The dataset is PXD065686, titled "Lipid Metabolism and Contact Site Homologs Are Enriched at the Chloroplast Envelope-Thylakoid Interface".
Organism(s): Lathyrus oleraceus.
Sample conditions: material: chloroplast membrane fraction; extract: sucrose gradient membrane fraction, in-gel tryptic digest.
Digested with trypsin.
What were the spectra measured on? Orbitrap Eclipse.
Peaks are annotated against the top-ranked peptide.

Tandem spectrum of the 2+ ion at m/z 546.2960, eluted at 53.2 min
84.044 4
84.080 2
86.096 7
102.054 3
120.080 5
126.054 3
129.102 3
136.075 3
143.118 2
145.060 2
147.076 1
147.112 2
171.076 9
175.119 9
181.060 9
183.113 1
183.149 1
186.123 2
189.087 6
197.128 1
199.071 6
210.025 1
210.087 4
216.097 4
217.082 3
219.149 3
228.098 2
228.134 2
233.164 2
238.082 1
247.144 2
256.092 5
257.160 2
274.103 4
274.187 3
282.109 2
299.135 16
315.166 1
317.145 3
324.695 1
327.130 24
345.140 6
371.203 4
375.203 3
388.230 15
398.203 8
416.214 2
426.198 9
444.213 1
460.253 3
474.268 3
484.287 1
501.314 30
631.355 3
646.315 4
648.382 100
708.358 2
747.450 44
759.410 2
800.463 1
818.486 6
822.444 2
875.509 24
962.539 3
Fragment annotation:
ion	m/z
y1+	175.119
y2+	274.187
y3+	388.230
y4+	501.314
y5+	648.382
y5++	324.695
y6+	747.450
y7+	818.486
y8+	875.509
y9+	962.539
b2+	217.082
b3+	274.103
b4+	345.140
b5+	444.213
y2-NH3+	257.160
y3-NH3+	371.203
y4-NH3+	484.287
y5-NH3+	631.355
b2-H2O+	199.071
b3-H2O+	256.092
b4-H2O+	327.130
b5-H2O+	426.198
a1+	102.054
a2+	189.087
a4+	317.145
a5+	416.214
int. SG	145.060
int. SGA	216.097
int. VF-CO	219.149
int. IN	228.134
int. VF	247.144
int. SGAV	315.166
int. FIN	375.203
int. VFIN	474.268
immonium E-H2O	84.044
immonium L/I	86.096
immonium F	120.080
Shortlist: {"ESGAVFINVR": "high"}
Molecular formula: C48H78N14O15
Theoretical neutral mass: 1090.5771 Da
Error: +0.3 ppm
Share of listed intensity explained: 79%
Cleavages seen: 9 of 9
From protein: AAA+ ATPase domain-containing protein (KIW84_052307, A0A9D4WPY2)
Residues: 142-151
Protein's organism: Pisum sativum
Neutral mass: 1090.577 Da
Residues whose order the peaks leave open: none